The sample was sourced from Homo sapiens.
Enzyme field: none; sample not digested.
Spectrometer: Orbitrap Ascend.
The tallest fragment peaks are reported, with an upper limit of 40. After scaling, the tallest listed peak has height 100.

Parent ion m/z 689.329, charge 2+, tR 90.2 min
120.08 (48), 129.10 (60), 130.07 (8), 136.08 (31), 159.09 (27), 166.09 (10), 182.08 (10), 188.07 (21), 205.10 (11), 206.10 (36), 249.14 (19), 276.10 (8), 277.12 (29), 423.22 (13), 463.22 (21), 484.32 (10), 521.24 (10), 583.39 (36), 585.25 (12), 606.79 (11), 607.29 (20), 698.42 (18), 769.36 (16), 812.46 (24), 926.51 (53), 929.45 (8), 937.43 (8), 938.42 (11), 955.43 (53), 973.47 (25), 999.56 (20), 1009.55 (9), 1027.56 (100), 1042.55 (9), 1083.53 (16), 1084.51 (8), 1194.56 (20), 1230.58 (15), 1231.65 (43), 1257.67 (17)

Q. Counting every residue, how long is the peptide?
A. The peptide has 10 residues.

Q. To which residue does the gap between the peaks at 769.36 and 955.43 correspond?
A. Observed 186.07, residue mass 186.08, matched to tryptophan (W).

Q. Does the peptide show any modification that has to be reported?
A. Negative.

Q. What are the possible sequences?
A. KYNDTFWKEF, 99%

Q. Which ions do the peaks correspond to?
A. Imm-F = 120.08 | Imm-Y = 136.08 | Imm-W = 159.09 | y1 = 166.09 | y2-H2O = 277.12 | y3 = 423.22 | b4 = 521.24 | b9++ = 606.79 | b6 = 769.36 | b7-H2O = 937.43 | b7 = 955.43 | b8 = 1083.53 | b9-H2O = 1194.56